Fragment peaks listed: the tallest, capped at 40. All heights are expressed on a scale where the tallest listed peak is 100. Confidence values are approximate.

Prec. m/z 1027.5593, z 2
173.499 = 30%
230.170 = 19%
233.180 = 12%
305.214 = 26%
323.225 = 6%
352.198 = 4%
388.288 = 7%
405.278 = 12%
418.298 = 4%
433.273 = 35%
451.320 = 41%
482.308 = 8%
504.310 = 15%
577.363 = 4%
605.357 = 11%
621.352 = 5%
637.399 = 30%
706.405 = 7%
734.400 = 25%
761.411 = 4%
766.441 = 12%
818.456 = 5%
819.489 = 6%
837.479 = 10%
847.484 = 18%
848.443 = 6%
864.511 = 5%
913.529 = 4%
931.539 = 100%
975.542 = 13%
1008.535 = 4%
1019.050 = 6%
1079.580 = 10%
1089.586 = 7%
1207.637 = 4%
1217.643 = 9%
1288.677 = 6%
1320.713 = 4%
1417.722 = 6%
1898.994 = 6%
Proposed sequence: (+304.21)-QATELQNQAEWK(+304.21) (99%)
PTMs: a TMTpro tag on the N-terminus and a TMTpro tag on K12
Theoretical neutral mass: 2053.1089 Da
Precursor error: -2.4 ppm
Intensity explained: 58%
Bonds covered: 11 of 11
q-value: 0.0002
Organism: Rattus norvegicus
Order not fixed by the main ion series: none
Annotated peaks: cleaved tag = 305.214; a1 = 405.278; b1 = 433.273; y1 = 451.320; b2 = 504.310; a3 = 577.363; b3 = 605.357; y2 = 637.399; a4 = 706.405; b4 = 734.400; y3 = 766.441; a5 = 819.489; y4 = 837.479; b5 = 847.484; b6 = 975.542; precursor-NH3 2+ = 1019.050; y6 = 1079.580; b7 = 1089.586; y7 = 1207.637; b8 = 1217.643; b9 = 1288.677; y8 = 1320.713; b10 = 1417.722

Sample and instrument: Material from Rattus norvegicus was analysed. The sample: material: whole brain. Protease: trypsin. Precursors were fragmented using HCD; instrument: Orbitrap Fusion.